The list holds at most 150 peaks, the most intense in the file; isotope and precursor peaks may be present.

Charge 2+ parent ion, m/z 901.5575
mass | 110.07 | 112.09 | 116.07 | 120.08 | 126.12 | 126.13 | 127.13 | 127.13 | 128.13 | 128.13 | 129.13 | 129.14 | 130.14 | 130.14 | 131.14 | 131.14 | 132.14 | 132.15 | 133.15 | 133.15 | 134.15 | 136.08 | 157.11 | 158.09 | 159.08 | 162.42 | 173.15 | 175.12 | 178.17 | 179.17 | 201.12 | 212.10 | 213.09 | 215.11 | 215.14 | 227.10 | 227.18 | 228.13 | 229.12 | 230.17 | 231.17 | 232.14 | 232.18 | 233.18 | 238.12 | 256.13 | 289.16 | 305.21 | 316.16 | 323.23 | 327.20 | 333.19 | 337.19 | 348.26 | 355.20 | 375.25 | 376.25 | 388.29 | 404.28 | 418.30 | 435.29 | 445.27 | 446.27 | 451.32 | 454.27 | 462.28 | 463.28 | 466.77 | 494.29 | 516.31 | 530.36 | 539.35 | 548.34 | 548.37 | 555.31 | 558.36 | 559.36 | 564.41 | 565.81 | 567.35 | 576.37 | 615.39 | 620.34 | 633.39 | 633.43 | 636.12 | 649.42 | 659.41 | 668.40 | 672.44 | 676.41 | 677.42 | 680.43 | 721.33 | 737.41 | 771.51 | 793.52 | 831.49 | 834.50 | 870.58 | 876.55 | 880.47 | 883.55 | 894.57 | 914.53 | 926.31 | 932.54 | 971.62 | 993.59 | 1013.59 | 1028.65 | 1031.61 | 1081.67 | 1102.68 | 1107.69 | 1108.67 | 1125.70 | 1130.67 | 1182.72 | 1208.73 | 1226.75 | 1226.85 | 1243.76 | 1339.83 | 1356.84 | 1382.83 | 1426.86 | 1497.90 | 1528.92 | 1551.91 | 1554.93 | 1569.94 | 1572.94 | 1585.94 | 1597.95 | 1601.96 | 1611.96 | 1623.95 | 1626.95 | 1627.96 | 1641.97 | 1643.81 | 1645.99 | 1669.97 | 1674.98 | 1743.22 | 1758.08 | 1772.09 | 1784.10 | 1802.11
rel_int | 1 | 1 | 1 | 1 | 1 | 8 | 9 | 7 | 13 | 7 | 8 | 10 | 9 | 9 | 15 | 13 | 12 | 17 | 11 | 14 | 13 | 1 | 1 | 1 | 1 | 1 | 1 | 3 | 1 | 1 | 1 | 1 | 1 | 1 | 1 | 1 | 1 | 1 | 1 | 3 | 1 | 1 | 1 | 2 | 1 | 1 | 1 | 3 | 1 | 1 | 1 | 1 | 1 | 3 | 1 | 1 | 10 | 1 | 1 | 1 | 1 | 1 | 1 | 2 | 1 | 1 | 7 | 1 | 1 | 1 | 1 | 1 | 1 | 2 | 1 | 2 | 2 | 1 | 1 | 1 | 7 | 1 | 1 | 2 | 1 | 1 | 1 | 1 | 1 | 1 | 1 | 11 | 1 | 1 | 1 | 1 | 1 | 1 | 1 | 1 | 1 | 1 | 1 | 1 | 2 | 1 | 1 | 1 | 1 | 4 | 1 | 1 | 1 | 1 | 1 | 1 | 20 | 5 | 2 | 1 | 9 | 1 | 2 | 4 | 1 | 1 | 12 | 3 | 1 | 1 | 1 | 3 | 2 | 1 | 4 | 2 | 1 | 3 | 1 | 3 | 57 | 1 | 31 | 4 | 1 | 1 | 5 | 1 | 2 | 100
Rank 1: (+304.21)-ASITPGTVVILLTGR
Chance of being right: 99%
Monoisotopic mass: 1801.0998 Da
Mass error: +0.4 ppm
Intensity explained: 72%
Backbone bonds with an ion: 14 of 14
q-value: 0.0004
Ion assignments: 1802.11 prec, 1125.70 y11, 132.15 tag reporter, 131.14 tag reporter, 133.15 tag reporter, 131.14 tag reporter, 134.15 tag reporter, 128.13 tag reporter, 1426.86 y14, 132.14 tag reporter, 133.15 tag reporter, 677.42 b4, 376.25 b1, 129.14 tag reporter, 1226.75 y12, 127.13 tag reporter, 130.14 tag reporter, 130.14 tag reporter, 129.13 tag reporter, 126.13 tag reporter, 127.13 tag reporter, 463.28 b2, 128.13 tag reporter, 576.37 b3, 1130.67 b9, 1339.83 y13, 1013.59 b8-H2O, 305.21 whole tag, 175.12 y1, 348.26 a1, 548.37 a3, 1243.76 b10, 914.53 b7-H2O, 559.36 y5, 558.36 b3-H2O, 659.41 b4-H2O, 333.19 y3, 672.44 y6, 1356.84 b11, 771.51 y7, 1031.61 b8, 932.54 b7, 567.35 internal PGTVVI, 454.27 internal PGTVV, 446.27 y4, 649.42 a4, 1028.65 y10, 232.14 y2, 158.09 y1-NH3, 316.16 y3-NH3, 870.58 y8, 1108.67 y11-NH3, 445.27 b2-H2O, 355.20 internal PGTV, 831.49 b6, 238.12 internal TPG-H2O, 971.62 y9, 435.29 a2, 126.12 tag reporter, 1208.73 y12-H2O, 157.11 y1-H2O, 256.13 internal TPG, 1102.68 a9, 112.09 immonium R-NH3, 215.11 y2-NH3, 1107.69 y11-H2O

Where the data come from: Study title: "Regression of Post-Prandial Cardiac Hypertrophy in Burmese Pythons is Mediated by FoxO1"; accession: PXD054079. In terms of species, the sample is from Python bivittatus. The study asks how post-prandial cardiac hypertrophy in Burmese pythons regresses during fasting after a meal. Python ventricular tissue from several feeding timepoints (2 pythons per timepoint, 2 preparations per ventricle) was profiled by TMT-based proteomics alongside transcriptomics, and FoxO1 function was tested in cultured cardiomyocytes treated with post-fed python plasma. Experimental condition: material: heart ventricle tissue; mixed: pooled feeding timepoints (TMT multiplex). The sample was digested using trypsin. The mass spectrometer used for acquisition was Q Exactive HF-X. Note that fragments of known charge are reported as if singly charged.